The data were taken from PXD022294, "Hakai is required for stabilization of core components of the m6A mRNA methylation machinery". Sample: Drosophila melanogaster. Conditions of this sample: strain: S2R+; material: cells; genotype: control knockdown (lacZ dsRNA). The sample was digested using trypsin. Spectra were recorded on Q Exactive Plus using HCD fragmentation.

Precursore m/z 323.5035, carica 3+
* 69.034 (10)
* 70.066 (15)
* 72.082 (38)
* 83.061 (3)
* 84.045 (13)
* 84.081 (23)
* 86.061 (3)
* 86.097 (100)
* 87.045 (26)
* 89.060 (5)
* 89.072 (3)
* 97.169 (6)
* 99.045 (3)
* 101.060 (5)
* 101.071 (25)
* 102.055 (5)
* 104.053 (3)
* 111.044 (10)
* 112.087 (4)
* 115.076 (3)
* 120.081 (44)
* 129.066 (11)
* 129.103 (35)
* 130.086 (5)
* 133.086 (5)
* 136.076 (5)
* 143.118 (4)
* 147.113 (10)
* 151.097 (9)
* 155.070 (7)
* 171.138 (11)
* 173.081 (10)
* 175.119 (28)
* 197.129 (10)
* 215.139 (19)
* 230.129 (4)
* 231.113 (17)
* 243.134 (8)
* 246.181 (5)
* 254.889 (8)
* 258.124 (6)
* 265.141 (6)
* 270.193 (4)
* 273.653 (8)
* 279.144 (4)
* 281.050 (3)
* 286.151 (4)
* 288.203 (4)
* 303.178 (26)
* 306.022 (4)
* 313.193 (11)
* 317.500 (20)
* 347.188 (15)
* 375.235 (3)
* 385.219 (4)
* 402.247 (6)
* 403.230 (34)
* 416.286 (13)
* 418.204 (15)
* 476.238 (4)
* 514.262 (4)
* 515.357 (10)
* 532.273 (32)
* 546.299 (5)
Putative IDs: {"QFFKDQR": "99%"}
Elemental formula: C44H65N13O12
Precursor error: +1.1 ppm
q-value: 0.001
Organism: Drosophila melanogaster
Precursor neutral mass: 967.489 Da
Order taken from the database: Q1-F2
Interpreted peaks:
175.119  y1
303.178  y2
418.204  y3
546.299  y4
273.653  y4^2
347.188  y5^2
286.151  y2-NH3
265.141  y4-NH3^2
258.124  b2-H2O
101.071  a1
317.500  precursor-H2O^3
84.045  immonium Q-NH3
84.081  immonium K-NH3
112.087  immonium R-NH3
120.081  immonium F